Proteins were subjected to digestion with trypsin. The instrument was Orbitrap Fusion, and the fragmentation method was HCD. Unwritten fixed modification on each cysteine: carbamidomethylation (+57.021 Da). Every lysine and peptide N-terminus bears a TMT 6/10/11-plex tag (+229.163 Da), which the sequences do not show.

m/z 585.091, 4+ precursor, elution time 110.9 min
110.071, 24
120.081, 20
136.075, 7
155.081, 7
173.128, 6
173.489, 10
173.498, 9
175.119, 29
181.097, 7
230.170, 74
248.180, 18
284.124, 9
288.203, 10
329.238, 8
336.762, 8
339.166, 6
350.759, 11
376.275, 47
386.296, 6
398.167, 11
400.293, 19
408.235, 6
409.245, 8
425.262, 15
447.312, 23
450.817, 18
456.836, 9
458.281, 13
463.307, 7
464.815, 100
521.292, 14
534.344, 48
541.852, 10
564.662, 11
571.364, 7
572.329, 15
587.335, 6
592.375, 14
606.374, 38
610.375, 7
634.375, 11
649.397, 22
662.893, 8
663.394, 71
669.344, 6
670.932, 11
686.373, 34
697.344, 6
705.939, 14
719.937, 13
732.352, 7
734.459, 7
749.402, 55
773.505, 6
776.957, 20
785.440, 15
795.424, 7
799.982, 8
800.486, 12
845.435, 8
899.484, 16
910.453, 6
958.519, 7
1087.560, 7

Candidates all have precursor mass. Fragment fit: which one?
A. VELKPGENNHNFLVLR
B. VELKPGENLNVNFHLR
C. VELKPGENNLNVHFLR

Option B, VELKPGENLNVNFHLR. Matched ions (b and y): 9 for A, 16 for B and 12 for C.

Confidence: 0.99
Matched peaks:
  175.119 y1
  288.203 y2
  425.262 y3
  572.329 y4
  686.373 y5
  785.440 y6
  899.484 y7
  329.238 b1
  458.281 b2
  571.364 b3
  464.815 b4^2
  541.852 b6^2
  606.374 b7^2
  663.394 b8^2
  719.937 b9^2
  776.957 b10^2
  408.235 y3-NH3
  669.344 y5-NH3
  155.081 internal PG
  284.124 internal PGE
  398.167 internal PGEN
  110.071 H immonium
  120.081 F immonium
  230.170 intact tag
Further peaks fit a co-eluting peptide: YQLDPTASISAK, charge 3, m/z 584.67; its peaks: y1 376.275, y2 447.312, b2 521.292, y3 534.344, b3 634.375, y5 734.459, b4 749.402